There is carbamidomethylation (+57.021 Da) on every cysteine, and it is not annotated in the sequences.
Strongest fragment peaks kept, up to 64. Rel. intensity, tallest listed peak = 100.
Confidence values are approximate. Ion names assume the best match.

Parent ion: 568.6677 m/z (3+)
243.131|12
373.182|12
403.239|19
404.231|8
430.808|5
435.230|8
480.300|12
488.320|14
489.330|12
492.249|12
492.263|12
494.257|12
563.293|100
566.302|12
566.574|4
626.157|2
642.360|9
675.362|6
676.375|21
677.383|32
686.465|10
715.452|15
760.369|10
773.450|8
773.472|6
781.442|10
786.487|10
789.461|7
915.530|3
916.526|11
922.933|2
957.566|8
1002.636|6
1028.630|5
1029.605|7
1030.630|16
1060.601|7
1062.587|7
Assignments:
  435.23 y3+ +PYR
  492.26 y4+ +G
  563.29 y5+ +A
  676.38 y6+ +I
  789.46 y7+ +L
  403.24 b4+
  715.45 b7+ +LKA
  786.49 b8+ +A
  915.53 b9+ +E
  1028.63 b10+ +L
Best candidate: AAIFLKAAELIAGPYR [very high]
Modified residues: none; Formula: C81H130N20O20; Theoretical neutral mass: 1702.9770 Da; Precursor error: +2.5 ppm; Measured neutral mass: 1702.981 Da; Order not fixed by the main ion series: A1-F4, L5-A7, P14-R16

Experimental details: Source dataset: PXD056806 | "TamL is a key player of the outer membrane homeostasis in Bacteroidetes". The material is from Flavobacterium johnsoniae. Experimental condition: medium: CYE medium. The sample was digested using trypsin. The spectra were recorded on timsTOF Pro.